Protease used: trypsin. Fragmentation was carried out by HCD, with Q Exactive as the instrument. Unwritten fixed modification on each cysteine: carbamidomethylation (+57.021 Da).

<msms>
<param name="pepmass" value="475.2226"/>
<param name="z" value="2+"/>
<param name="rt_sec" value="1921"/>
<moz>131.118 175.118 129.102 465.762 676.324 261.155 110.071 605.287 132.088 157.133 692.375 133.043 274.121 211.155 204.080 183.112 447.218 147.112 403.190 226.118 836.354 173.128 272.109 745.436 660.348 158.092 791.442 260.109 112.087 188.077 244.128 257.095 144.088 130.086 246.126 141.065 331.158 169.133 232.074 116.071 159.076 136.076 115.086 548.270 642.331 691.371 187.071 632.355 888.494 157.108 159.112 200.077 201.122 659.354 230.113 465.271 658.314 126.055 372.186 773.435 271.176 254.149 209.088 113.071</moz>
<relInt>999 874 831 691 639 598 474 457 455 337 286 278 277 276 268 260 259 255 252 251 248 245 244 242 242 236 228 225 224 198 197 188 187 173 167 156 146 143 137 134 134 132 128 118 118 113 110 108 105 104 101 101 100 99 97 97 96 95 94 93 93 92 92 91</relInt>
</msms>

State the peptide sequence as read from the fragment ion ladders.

Neutral mass 948.431 Da (precursor m/z 475.2226, 2+).

y series | from C-terminus | start H2O + H+ (19.018):
y1 147.112: +128.094 = K
y2 261.155: +114.043 = N
y? 447.218: +186.063 = tentatively W, or A + D, or E + G, order unknown
y? 548.270: +101.052 = T
y? 605.287: +57.017 = G
y? 676.324: +71.037 = A
y? 836.354: +160.030 = C(+57.02)
From the final y ion to the full peptide (MH+): 113.08 = L/I

Together the steps give LCAGT<gap 186.063>NK, with each open stretch written as its mass. L is written for L/I.

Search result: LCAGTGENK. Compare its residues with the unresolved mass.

- GE: calculated 186.064, observed 186.063
Whole peptide: calculated 948.433 Da, measured 948.431.

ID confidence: 0.99
Peak identities: y1-H2O (129.102), y7 (676.324), y2 (261.155), y6 (605.287), imm(C(cam)) (133.043), b2 (274.121), y4 (447.218), y1 (147.112), y8 (836.354), y2-NH3 (244.128), y1-NH3 (130.086), a2 (246.126), y5 (548.270), internal-AGT (230.113), y7-H2O (658.314), y3-H2O (372.186)